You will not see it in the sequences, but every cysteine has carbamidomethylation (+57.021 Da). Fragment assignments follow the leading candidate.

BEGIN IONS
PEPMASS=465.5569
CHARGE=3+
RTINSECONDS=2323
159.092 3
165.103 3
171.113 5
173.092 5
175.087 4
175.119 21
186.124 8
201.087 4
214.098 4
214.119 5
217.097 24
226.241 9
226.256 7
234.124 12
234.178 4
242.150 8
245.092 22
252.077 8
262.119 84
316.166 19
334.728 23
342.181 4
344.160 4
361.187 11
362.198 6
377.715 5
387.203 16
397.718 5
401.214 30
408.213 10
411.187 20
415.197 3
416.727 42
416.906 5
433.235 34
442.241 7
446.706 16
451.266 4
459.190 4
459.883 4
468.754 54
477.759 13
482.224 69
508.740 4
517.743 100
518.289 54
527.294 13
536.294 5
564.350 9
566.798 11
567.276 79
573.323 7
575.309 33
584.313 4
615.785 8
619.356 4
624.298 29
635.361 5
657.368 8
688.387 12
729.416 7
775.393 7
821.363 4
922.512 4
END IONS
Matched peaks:
mz,ion
175.119,y1 +R
401.214,y3 +PE
821.363,y6 +PRS(+79.97)
411.187,y6++
446.706,y7++ +A
482.224,y8++ +A
517.743,y9++ +A
567.276,y10++ +V
624.298,y11++ +N
262.119,b2 +FN
361.187,b3 +V
362.198,y6-H3PO4++
397.718,y7-H3PO4++
433.235,y8-H3PO4++
468.754,y9-H3PO4++
508.740,y9-H2O++
518.289,y10-H3PO4++
575.309,y11-H3PO4++
615.785,y11-NH3++
245.092,b2-NH3
344.160,b3-NH3
415.197,b4-NH3
234.124,a2
459.883,p-NH3+++
171.113,int. VA
186.124,int. NV-CO
214.119,int. NV
242.150,int. VAA
Rank 1: FNVAAAPRS(+79.97)PER, very strong
PTMs: phosphorylation on S9 | Chemical formula: C57H92N19O20P | Theoretical neutral mass: 1393.6504 Da | Intensity explained: 70% | Backbone bonds with an ion: 8 of 11 | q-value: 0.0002 | Measured neutral mass: 1393.649 Da | Residues whose order the peaks leave open: P7-S9, P10-E11

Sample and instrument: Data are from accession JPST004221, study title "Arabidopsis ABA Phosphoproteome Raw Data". Species sampled: Arabidopsis thaliana. Sample conditions: strain: Col-0; genotype: wild type; material: shoot; treatment: abscisic acid (ABA); dose: 50 µM; time: 90 min; extract: phosphopeptide enrichment (HAMMOC). Proteins were cut into peptides with trypsin. Run on Q Exactive, fragmented with HCD.